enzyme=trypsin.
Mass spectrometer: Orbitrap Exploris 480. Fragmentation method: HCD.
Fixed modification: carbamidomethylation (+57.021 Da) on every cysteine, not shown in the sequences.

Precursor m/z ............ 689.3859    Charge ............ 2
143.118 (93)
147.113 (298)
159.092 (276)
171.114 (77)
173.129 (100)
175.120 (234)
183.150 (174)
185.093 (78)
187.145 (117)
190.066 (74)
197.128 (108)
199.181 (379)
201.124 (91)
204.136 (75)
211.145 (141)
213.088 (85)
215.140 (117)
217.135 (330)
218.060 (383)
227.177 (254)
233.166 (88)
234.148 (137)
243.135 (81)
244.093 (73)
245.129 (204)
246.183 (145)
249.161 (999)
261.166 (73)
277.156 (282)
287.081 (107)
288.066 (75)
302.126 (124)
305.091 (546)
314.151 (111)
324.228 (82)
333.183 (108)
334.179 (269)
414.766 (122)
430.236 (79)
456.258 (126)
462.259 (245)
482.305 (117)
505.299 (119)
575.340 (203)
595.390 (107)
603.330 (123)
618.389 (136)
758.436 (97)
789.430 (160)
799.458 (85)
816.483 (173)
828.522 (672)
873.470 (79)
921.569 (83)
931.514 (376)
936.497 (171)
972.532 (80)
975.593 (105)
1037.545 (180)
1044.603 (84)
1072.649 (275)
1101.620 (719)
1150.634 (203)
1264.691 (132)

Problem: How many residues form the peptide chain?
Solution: Number of residues: 12.

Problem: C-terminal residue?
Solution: Lysine, i.e. K.

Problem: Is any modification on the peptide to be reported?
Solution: The answer is no.

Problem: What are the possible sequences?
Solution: LYGLDQLLSEVK
Estimated confidence: firm

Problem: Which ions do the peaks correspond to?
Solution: 147.113 [y1]; 246.183 [y2]; 462.259 [y4]; 575.340 [y5]; 816.483 [y7]; 931.514 [y8]; 1044.603 [y9]; 1101.620 [y10]; 1264.691 [y11]; 277.156 [b2]; 334.179 [b3]; 799.458 [y7-NH3]; 249.161 [a2]

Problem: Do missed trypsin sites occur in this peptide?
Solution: None present.

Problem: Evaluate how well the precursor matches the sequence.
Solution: Expected m/z 689.3848; deviation +1.5 ppm.

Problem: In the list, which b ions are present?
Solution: b2 and b3.

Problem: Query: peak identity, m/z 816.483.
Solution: m/z 816.483 is labelled y7, which refers to the last 7 residues (QLLSEVK), charge 1+.